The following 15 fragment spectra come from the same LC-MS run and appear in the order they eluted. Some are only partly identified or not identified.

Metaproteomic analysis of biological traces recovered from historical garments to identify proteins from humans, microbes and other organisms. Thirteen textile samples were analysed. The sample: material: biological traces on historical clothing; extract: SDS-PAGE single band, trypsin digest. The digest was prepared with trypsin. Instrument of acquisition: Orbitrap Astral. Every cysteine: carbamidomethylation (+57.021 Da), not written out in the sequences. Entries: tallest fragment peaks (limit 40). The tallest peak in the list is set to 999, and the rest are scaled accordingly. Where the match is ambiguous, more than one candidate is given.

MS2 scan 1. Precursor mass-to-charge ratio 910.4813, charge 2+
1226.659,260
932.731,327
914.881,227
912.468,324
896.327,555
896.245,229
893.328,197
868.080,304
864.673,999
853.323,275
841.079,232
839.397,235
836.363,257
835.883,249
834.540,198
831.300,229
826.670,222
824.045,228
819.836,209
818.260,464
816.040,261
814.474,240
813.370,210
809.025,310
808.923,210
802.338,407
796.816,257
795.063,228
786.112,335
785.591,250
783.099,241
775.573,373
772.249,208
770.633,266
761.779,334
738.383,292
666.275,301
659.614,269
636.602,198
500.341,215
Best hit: no peptide assigned
Observed mass: 1818.948 Da

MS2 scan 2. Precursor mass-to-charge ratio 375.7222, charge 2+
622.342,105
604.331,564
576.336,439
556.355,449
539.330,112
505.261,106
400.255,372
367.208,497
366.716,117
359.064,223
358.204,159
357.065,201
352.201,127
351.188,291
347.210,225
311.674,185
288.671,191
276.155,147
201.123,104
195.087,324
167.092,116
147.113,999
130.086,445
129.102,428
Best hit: GHRPGVK, probable
Calculated monoisotopic mass: 749.4297 Da; Precursor mass error: +0.3 ppm; Intensity explained: 79%; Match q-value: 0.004; Observed mass: 749.430 Da
What each peak is:
622.342,105 ?
604.331,564 b6
576.336,439 a6
556.355,449 y5
539.330,112 y5-17
505.261,106 b5
400.255,372 y4
367.208,497 parent-17^2
366.716,117 parent-18^2
359.064,223 ?
358.204,159 ?
357.065,201 ?
352.201,127 ?
351.188,291 b3
347.210,225 y6^2
311.674,185 ?
288.671,191 ?
276.155,147 ?
201.123,104 ?
195.087,324 b2
167.092,116 a2
147.113,999 y1
130.086,445 y1-17
129.102,428 y1-18

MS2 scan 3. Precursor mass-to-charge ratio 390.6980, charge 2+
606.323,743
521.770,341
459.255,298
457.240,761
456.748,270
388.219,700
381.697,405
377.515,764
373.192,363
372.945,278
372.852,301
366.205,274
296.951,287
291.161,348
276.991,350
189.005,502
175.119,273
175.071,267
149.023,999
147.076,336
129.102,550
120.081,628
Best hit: SSFAPGSK, probable
Calculated monoisotopic mass: 779.3814 Da; Precursor mass error: +0.1 ppm; Intensity explained: 35%; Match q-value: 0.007; Observed mass: 779.381 Da
What each peak is:
606.323,743 y6
521.770,341 ?
459.255,298 y5
457.240,761 ?
456.748,270 ?
388.219,700 y4
381.697,405 ?
377.515,764 ?
373.192,363 ?
372.945,278 ?
372.852,301 ?
366.205,274 ?
296.951,287 ?
291.161,348 ?
276.991,350 ?
189.005,502 ?
175.119,273 ?
175.071,267 b2
149.023,999 ?
147.076,336 a2
129.102,550 y1-18
120.081,628 F immonium

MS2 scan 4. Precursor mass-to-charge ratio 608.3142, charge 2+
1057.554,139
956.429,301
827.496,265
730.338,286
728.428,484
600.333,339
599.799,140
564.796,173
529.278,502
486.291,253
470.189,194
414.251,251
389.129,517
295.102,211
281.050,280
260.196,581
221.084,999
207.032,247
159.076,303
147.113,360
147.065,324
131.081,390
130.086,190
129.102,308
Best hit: SADASAGK[Acetyl]PELK, favoured
Observed mass: 1214.614 Da
What each peak is:
1057.554,139 y10
956.429,301 b10
827.496,265 ?
730.338,286 b8
728.428,484 ?
600.333,339 ?
599.799,140 parent-17^2
564.796,173 y11^2
529.278,502 y10^2
486.291,253 y4
470.189,194 ?
414.251,251 ?
389.129,517 ?
295.102,211 ?
281.050,280 ?
260.196,581 y2
221.084,999 ?
207.032,247 ?
159.076,303 b2
147.113,360 y1
147.065,324 ?
131.081,390 a2
130.086,190 y1-17
129.102,308 y1-18

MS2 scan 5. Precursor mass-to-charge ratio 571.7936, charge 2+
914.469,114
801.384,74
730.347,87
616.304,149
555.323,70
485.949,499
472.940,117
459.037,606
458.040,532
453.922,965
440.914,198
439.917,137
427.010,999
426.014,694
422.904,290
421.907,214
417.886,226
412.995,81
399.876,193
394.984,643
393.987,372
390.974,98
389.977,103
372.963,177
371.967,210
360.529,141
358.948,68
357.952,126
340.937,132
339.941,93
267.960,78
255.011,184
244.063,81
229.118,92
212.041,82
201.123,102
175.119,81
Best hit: EVLANPQSER, probable
Calculated monoisotopic mass: 1141.5728 Da; Precursor mass error: -0.1 ppm; Intensity explained: 8%; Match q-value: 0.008; Observed mass: 1141.573 Da
What each peak is:
914.469,114 y8
801.384,74 y7
730.347,87 y6
616.304,149 y5
555.323,70 ?
485.949,499 ?
472.940,117 ?
459.037,606 ?
458.040,532 ?
453.922,965 ?
440.914,198 ?
439.917,137 ?
427.010,999 ?
426.014,694 ?
422.904,290 ?
421.907,214 ?
417.886,226 ?
412.995,81 ?
399.876,193 ?
394.984,643 ?
393.987,372 ?
390.974,98 ?
389.977,103 ?
372.963,177 ?
371.967,210 ?
360.529,141 ?
358.948,68 ?
357.952,126 ?
340.937,132 ?
339.941,93 ?
267.960,78 ?
255.011,184 ?
244.063,81 ?
229.118,92 b2
212.041,82 ?
201.123,102 a2
175.119,81 y1

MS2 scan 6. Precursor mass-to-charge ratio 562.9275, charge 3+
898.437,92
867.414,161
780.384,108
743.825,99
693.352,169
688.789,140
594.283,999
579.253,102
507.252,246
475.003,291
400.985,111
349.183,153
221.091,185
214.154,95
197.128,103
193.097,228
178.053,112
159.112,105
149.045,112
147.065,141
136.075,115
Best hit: GYGQGAGSAASSVSSASSR, probable
Calculated monoisotopic mass: 1685.7605 Da; Precursor mass error: +0.1 ppm; Intensity explained: 61%; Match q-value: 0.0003; Observed mass: 1685.761 Da
What each peak is:
898.437,92 ?
867.414,161 y9
780.384,108 y8
743.825,99 ?
693.352,169 y7
688.789,140 ?
594.283,999 y6
579.253,102 ?
507.252,246 y5
475.003,291 ?
400.985,111 ?
349.183,153 y3
221.091,185 b2
214.154,95 ?
197.128,103 ?
193.097,228 a2
178.053,112 ?
159.112,105 ?
149.045,112 ?
147.065,141 ?
136.075,115 Y immonium

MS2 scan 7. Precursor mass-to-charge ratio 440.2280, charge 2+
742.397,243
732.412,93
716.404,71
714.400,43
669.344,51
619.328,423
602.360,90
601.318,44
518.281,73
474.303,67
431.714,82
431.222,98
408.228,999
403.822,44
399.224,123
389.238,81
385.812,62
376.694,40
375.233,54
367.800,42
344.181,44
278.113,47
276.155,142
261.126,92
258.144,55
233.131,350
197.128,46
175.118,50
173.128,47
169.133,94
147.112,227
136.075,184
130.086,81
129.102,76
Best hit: M[Oxidation]LTELEK, secure
Calculated monoisotopic mass: 878.4419 Da; Precursor mass error: -0.5 ppm; Intensity explained: 71%; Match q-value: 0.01; Observed mass: 878.441 Da
What each peak is:
742.397,243 ?
732.412,93 y6
716.404,71 ?
714.400,43 y6-18
669.344,51 b6-64
619.328,423 y5
602.360,90 ?
601.318,44 y5-18
518.281,73 y4
474.303,67 ?
431.714,82 parent-17^2
431.222,98 parent-18^2
408.228,999 parent-64^2
403.822,44 ?
399.224,123 ?
389.238,81 y3
385.812,62 ?
376.694,40 ?
375.233,54 ?
367.800,42 ?
344.181,44 int LTE
278.113,47 ?
276.155,142 y2
261.126,92 b2
258.144,55 y2-18
233.131,350 a2
197.128,46 b2-64
175.118,50 ?
173.128,47 ?
169.133,94 ?
147.112,227 y1
136.075,184 ?
130.086,81 y1-17
129.102,76 y1-18

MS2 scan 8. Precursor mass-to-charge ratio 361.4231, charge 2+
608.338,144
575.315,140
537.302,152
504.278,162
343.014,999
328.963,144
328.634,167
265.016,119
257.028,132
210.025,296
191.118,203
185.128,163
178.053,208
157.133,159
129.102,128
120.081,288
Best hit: no confident match
Observed mass: 720.832 Da

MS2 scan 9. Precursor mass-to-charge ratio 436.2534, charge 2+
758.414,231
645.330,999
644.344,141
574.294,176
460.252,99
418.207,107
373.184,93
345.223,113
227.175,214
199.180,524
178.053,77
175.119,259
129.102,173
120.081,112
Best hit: LLANDVAR, secure
Calculated monoisotopic mass: 870.4923 Da; Precursor mass error: -0.1 ppm; Intensity explained: 79%; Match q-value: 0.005; Observed mass: 870.492 Da
What each peak is:
758.414,231 y7
645.330,999 y6
644.344,141 ?
574.294,176 y5
460.252,99 y4
418.207,107 ?
373.184,93 ?
345.223,113 y3
227.175,214 b2
199.180,524 a2
178.053,77 ?
175.119,259 y1
129.102,173 ?
120.081,112 ?

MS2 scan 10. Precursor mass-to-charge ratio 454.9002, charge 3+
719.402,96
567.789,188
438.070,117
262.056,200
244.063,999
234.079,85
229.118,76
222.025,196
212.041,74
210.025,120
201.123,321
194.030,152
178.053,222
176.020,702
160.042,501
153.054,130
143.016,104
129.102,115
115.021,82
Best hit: unassigned
Observed mass: 1361.679 Da

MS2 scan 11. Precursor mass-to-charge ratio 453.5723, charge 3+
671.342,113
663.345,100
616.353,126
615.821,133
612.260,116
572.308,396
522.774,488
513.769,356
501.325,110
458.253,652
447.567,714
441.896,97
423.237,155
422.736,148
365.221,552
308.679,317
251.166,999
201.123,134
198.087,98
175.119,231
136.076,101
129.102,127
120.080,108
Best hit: QSVEKDLAANQR, favoured
Observed mass: 1357.695 Da
What each peak is:
671.342,113 ?
663.345,100 ?
616.353,126 ?
615.821,133 y11^2
612.260,116 ?
572.308,396 b5
522.774,488 y9^2
513.769,356 y9-18^2
501.325,110 ?
458.253,652 y8^2
447.567,714 parent-18^3
441.896,97 ?
423.237,155 ?
422.736,148 ?
365.221,552 ?
308.679,317 ?
251.166,999 ?
201.123,134 ?
198.087,98 b2-18
175.119,231 y1
136.076,101 ?
129.102,127 ?
120.080,108 ?

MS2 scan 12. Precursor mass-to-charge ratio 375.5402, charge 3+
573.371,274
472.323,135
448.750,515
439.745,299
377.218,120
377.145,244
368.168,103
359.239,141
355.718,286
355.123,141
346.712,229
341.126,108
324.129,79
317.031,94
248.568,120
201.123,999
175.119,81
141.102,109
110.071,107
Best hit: DIGEHTILAR, secure
Calculated monoisotopic mass: 1123.5986 Da; Precursor mass error: +0.2 ppm; Intensity explained: 75%; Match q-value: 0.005; Observed mass: 1123.599 Da
What each peak is:
573.371,274 y5
472.323,135 y4
448.750,515 y8^2
439.745,299 y8-18^2
377.218,120 ?
377.145,244 ?
368.168,103 ?
359.239,141 y3
355.718,286 y6^2
355.123,141 ?
346.712,229 y6-18^2
341.126,108 ?
324.129,79 int GEH
317.031,94 ?
248.568,120 ?
201.123,999 a2
175.119,81 y1
141.102,109 ?
110.071,107 H immonium

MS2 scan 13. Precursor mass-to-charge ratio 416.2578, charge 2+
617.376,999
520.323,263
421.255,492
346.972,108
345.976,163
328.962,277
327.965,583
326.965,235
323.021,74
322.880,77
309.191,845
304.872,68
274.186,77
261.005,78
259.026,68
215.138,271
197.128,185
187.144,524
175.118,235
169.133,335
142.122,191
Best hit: ITPVFVR, probable
Calculated monoisotopic mass: 830.5014 Da; Precursor mass error: -0.5 ppm; Intensity explained: 63%; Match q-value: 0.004; Observed mass: 830.501 Da
What each peak is:
617.376,999 y5
520.323,263 y4
421.255,492 y3
346.972,108 ?
345.976,163 ?
328.962,277 ?
327.965,583 ?
326.965,235 ?
323.021,74 ?
322.880,77 ?
309.191,845 y5^2
304.872,68 ?
274.186,77 y2
261.005,78 ?
259.026,68 ?
215.138,271 b2
197.128,185 b2-18
187.144,524 a2
175.118,235 y1
169.133,335 ?
142.122,191 ?

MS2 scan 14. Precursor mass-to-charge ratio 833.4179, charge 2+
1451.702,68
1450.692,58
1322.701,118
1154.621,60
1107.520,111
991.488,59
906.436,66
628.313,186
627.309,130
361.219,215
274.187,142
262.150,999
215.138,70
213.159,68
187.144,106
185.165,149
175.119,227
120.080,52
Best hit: LTLIM[Oxidation]EGNECKVSR, favoured
Observed mass: 1664.821 Da
What each peak is:
1451.702,68 y12
1450.692,58 ?
1322.701,118 ?
1154.621,60 ?
1107.520,111 ?
991.488,59 ?
906.436,66 ?
628.313,186 ?
627.309,130 ?
361.219,215 y3
274.187,142 ?
262.150,999 y2
215.138,70 b2
213.159,68 ?
187.144,106 a2
185.165,149 ?
175.119,227 y1
120.080,52 ?

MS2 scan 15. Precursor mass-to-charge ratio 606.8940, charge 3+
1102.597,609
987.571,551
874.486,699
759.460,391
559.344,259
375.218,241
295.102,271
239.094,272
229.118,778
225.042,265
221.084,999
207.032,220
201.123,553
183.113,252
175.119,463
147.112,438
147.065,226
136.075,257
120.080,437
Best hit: unidentified
Observed mass: 1817.660 Da